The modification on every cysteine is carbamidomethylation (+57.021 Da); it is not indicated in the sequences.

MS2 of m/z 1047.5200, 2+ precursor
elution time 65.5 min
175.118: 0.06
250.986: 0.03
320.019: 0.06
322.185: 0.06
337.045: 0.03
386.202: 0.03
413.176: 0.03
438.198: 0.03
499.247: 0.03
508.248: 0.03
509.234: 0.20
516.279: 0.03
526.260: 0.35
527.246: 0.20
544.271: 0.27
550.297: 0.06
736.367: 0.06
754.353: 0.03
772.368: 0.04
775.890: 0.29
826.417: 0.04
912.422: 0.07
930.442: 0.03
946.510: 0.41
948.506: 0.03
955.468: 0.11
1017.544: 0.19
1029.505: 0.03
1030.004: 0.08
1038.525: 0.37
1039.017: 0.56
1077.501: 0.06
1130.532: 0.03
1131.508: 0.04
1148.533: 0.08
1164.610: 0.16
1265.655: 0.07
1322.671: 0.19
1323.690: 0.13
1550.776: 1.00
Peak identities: y1 +R at 175.118, y2 +F at 322.185, y4 +EV at 550.297, y5 +W at 736.367, y7 +PL at 946.510, y8 +A at 1017.544, y9 +F at 1164.610, y10 +T at 1265.655, y11 +G at 1322.671, y13 +PM at 1550.776, y13^2 at 775.890, y14^2 +T at 826.417, y17^2 +SNG at 955.468, b4 at 386.202, b6 +GT at 544.271, b8 +PM at 772.368, b10 +GT at 930.442, b11 +F at 1077.501, b12 +A at 1148.533, b6-H2O at 526.260, b6-NH3 at 527.246, b8-H2O at 754.353, b10-H2O at 912.422, b12-H2O at 1130.532, b12-NH3 at 1131.508, a6 at 516.279, p-H2O^2 at 1038.525, p-NH3^2 at 1039.017
Rank 1: LASNGTPMGTFAPLWEVFR 0.99
Formula: C97H144N24O26S; Precursor error: -7.2 ppm; Explained intensity: 87%; Backbone bonds with an ion: 13 of 18; Source protein: F-BAR domain only protein 1 (FCHO1, O14526); Organism: Homo sapiens; Observed mass: 2093.025 Da; Stretches of unproven order: L1-A2, S3-N4, P7-M8, P13-L14, E16-V17

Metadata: The origin of the sample is Homo sapiens. Protease for the digest: trypsin. Dissociation method: HCD.